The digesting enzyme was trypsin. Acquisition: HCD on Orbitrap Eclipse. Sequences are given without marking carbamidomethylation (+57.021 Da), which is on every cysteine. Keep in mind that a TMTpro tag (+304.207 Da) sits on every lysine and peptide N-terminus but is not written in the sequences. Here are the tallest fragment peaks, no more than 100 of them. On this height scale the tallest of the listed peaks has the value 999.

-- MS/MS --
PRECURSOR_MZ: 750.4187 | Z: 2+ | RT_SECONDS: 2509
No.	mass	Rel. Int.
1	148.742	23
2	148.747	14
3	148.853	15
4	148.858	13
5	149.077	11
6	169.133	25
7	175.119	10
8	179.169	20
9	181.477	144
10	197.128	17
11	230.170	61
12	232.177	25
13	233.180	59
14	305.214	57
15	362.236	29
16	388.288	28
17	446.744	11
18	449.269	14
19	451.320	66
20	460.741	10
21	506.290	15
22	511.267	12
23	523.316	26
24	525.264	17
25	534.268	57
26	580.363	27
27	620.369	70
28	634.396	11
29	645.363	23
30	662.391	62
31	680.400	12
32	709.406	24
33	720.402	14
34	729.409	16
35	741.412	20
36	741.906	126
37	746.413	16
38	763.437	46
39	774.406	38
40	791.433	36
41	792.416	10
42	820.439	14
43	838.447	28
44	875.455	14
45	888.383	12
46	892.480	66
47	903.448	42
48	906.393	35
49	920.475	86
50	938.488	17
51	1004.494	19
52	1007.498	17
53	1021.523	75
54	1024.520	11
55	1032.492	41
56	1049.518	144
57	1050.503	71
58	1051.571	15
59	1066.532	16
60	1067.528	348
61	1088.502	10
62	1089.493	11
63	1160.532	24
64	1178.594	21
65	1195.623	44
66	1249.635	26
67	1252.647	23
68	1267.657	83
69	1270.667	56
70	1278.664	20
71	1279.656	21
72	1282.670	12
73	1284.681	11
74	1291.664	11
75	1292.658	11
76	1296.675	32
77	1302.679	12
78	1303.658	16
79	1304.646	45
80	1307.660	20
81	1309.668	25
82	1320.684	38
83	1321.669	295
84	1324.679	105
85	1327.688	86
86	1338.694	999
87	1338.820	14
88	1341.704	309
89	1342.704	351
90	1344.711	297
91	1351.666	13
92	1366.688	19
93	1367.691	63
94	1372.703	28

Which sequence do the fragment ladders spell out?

In neutral form, the 2+ precursor at m/z 750.4187 has a mass of 1498.823 Da.

Take water plus a proton (19.018) as the start and read the y series from the C-terminus:
y1 451.320: +432.302 = K(+304.21)
y2 580.363: +129.043 = E
y3 709.406: +129.043 = E
y4 838.447: +129.041 = E
y6 1051.571: +213.124 = perhaps G + R, or N + V (order unknown)
Whole peptide (MH+) minus the last y ion: 448.26 = perhaps G + S, after taking off the terminal +304.21 (order unknown)

Here is the b series, read from the N-terminus and starting from a proton (1.007):
b1 362.236: +361.229 = G with the terminal +304.21
b2 449.269: +87.033 = S
b3 506.290: +57.021 = G
b4 662.391: +156.101 = R
b5 791.433: +129.042 = E
b6 920.475: +129.042 = E
b7 1049.518: +129.043 = E
Last b -> MH+ - H2O (whole peptide): 432.30 = K(+304.21)

The peptide GSGREEEK is the match, with a theoretical mass of 1498.824 Da.

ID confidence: 0.99
Fragment ions:
1049.518: b7
741.906: parent-17^2+
920.475: b6
1021.523: a7
892.480: a6
451.320: y1
662.391: b4
305.214: cleaved tag
763.437: a5
903.448: b6-17
1032.492: b7-17
774.406: b5-17
791.433: b5
362.236: b1
838.447: y4
580.363: y2
709.406: y3
645.363: b4-17
741.412: parent-18^2+
525.264: b7^2+
1051.571: y6
506.290: b3
449.269: b2
820.439: y4-18
634.396: a4
460.741: b6^2+